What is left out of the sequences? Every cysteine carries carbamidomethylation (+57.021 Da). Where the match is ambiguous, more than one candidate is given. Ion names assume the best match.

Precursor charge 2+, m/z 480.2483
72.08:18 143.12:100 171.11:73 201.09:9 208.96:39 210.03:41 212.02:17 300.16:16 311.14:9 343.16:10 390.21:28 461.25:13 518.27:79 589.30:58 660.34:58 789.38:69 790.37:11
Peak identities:
- y4+, 390.21
- y5+, 461.25
- y6+, 518.27
- y7+, 589.30
- y8+, 660.34
- y9+, 789.38
- b2+, 171.11
- b3+, 300.16
- a2+, 143.12
- int. EA, 201.09
- imm V, 72.08
Candidate: AVEAAGAGSAR
Probability correct: 99%
PTMs: none
Calculated mass: 958.4832 Da
Precursor error: -1.2 ppm
Intensity explained: 80%
Cleavages seen: 6 of 10
Precursor neutral mass: 958.482 Da
Residues whose order the peaks leave open: A1-V2, G8-R11

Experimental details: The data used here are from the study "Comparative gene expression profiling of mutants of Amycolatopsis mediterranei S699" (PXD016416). Material from Amycolatopsis mediterranei S699 was analysed. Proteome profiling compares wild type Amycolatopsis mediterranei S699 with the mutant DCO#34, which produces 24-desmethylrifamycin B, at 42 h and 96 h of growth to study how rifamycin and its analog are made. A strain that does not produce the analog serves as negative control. Conditions of this sample: material: cells. The peptides result from digestion with trypsin. Acquisition was done on Q Exactive.